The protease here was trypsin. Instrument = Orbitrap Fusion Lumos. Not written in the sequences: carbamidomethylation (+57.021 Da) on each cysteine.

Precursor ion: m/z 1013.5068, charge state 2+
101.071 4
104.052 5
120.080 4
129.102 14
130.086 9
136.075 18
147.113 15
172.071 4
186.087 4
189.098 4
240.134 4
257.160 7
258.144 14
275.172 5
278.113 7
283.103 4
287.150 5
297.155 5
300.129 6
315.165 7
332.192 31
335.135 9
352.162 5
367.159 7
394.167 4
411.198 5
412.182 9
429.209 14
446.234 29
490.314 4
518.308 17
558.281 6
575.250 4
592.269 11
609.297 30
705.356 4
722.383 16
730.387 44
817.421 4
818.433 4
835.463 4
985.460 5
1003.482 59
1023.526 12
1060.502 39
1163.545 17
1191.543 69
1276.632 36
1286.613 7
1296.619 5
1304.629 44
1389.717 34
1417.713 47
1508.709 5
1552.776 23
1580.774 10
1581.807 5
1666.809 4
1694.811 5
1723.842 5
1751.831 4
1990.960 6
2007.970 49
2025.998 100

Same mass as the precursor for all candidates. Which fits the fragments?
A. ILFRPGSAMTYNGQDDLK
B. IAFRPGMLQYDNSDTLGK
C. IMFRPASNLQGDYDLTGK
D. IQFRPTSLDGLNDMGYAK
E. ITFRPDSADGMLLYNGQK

Option E, ITFRPDSADGMLLYNGQK.

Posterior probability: 99%
Annotated peaks: 2026.00 = precursor | 1191.54 = b(11) | 1003.48 = b(9) | 1417.71 = b(13) | 730.39 = b(6) | 1304.63 = b(12) | 1060.50 = b(10) | 1276.63 = a(12) | 1389.72 = a(13) | 332.19 = y(3) | 609.30 = y(5) | 446.23 = y(4) | 1552.78 = a(14) | 136.08 = Y immonium | 518.31 = b(4) | 1163.55 = a(11) | 722.38 = y(6) | 147.11 = y(1) | 429.21 = y(4)-NH3 | 129.10 = y(1)-H2O | 258.14 = y(2)-NH3 | 1023.53 = y(9) | 592.27 = y(5)-NH3 | 1580.77 = b(14) | 335.14 = int(YNG) | 130.09 = y(1)-NH3 | 278.11 = int(YN) | 1286.61 = b(12)-H2O | 257.16 = y(2)-H2O | 315.17 = y(3)-NH3 | 300.13 = int(NGQ) | 275.17 = y(2) | 1694.81 = b(15) | 1723.84 = a(16) | 1296.62 = y(12) | 104.05 = M immonium | 1508.71 = y(14) | 835.46 = y(7) | 172.07 = int(NG) | 186.09 = int(GQ) | 120.08 = F immonium | 705.36 = y(6)-NH3 | 490.31 = a(4) | 818.43 = y(7)-NH3 | 817.42 = b(7) | 1751.83 = b(16) | 101.07 = Q immonium